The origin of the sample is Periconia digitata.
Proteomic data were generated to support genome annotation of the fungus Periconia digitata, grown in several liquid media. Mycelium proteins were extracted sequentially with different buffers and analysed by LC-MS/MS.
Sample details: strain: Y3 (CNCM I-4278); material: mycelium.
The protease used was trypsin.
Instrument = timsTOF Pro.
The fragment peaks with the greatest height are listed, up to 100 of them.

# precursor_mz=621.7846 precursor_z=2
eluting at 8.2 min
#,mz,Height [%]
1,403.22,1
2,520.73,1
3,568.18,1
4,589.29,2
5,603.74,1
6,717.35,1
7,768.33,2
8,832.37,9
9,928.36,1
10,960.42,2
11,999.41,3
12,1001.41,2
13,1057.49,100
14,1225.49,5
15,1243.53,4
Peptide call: GQPQDQADVER
Estimated confidence: 90%
Modifications: none
Chemical formula: C49H79N17O21
Theoretical neutral mass: 1241.5636 Da
Mass error: -7.2 ppm
Share of listed intensity explained: 84%
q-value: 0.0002
Residues whose order the peaks leave open: G1-Q2, P3-Q4, A7-R11
Assignments:
  520.73 y9-NH3++
  589.29 y5
  717.35 y6
  832.37 y7
  1057.49 y9